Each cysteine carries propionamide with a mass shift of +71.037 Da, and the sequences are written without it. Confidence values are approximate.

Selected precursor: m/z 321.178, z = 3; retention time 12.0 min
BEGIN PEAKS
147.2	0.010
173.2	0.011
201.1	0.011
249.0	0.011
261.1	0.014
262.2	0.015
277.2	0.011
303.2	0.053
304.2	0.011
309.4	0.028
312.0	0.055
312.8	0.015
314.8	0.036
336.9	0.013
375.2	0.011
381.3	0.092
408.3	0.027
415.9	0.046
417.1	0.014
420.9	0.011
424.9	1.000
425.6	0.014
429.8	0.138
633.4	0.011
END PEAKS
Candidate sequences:
#1 LSKEEIDK [almost certain]
Modifications: none
Backbone bonds with an ion: 3 of 7
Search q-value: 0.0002
Measured neutral mass: 960.512 Da
Residues whose order the peaks leave open: K3-D7
Annotation: 381.3 = y6 2+ | 408.3 = b7 2+ | 415.9 = y7-H2O 2+ | 424.9 = y7 2+

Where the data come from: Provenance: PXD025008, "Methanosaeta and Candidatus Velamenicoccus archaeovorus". Sample details: run type: fraction series; organism: Methanosaeta and Candidatus Velamenicoccus archaeovorus (enrichment culture); material: cells; medium: methanogenic medium with limonene as carbon source; extract: 10 000 S pellet (10kS cells); fraction: gel slice 02. Enzymatic digestion was performed using trypsin. The measurements used LTQ Orbitrap Velos as the mass spectrometer and CID for fragmentation. Fragment tolerance: 0.5 m/z.